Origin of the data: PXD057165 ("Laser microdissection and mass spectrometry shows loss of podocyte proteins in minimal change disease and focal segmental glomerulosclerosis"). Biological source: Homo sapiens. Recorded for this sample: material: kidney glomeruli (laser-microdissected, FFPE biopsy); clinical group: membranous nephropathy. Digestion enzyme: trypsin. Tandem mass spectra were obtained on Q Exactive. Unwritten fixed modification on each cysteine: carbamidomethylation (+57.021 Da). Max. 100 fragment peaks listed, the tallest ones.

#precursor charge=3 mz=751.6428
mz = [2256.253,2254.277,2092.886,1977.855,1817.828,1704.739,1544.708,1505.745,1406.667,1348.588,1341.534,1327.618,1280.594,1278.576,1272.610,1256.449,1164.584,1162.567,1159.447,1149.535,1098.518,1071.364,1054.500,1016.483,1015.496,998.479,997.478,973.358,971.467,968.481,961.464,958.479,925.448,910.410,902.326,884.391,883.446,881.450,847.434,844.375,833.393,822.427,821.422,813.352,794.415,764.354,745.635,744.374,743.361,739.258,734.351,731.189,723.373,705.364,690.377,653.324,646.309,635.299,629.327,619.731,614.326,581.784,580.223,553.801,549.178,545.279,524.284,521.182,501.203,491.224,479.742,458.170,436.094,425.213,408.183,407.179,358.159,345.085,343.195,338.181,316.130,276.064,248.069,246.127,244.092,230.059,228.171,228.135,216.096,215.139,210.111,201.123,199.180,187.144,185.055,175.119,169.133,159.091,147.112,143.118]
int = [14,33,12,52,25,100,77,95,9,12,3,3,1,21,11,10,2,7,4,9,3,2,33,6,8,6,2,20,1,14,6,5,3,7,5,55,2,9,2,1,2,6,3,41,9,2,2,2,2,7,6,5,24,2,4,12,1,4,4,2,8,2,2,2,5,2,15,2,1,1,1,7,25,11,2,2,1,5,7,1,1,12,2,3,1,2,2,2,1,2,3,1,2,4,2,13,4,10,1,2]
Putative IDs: no confident match
Measured neutral mass: 2251.907 Da